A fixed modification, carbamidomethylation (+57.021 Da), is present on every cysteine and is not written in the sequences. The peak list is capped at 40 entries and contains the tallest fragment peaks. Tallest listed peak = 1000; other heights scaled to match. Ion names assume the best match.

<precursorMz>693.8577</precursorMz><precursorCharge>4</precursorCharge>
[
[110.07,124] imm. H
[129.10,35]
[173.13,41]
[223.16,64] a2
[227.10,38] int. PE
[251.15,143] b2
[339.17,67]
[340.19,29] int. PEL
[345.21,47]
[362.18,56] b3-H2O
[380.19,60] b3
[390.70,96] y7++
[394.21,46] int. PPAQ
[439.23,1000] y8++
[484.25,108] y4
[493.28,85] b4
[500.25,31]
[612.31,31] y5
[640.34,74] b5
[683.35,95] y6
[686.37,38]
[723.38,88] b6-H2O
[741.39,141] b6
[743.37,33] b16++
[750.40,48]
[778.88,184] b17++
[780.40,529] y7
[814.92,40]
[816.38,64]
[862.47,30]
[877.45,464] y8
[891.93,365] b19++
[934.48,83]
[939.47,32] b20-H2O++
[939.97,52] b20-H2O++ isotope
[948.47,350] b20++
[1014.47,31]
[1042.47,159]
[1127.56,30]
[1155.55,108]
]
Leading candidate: HLEIFTPPGGGGHGGAAPELPPAQPRPD
Conf.: 0.90
Other contenders: none found
Modified residues: none
Molecular formula: C124H186N36O37
Explained intensity: 83%
Bonds covered: 13 of 27
Source protein: Forkhead box protein K2 (FOXK2, Q01167)
Protein positions: 79-106
Cleavage: one end was not made by the enzyme

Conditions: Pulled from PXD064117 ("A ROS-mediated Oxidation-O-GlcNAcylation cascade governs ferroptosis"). The biological material was derived from Homo sapiens. Conditions of this sample: material: immunoprecipitated FOXK2 protein; extract: FOXK2 immunoprecipitation, S-Trap digest. Digestion of the proteins employed trypsin. Mass spectrometer Orbitrap Fusion Lumos, fragmentation HCD.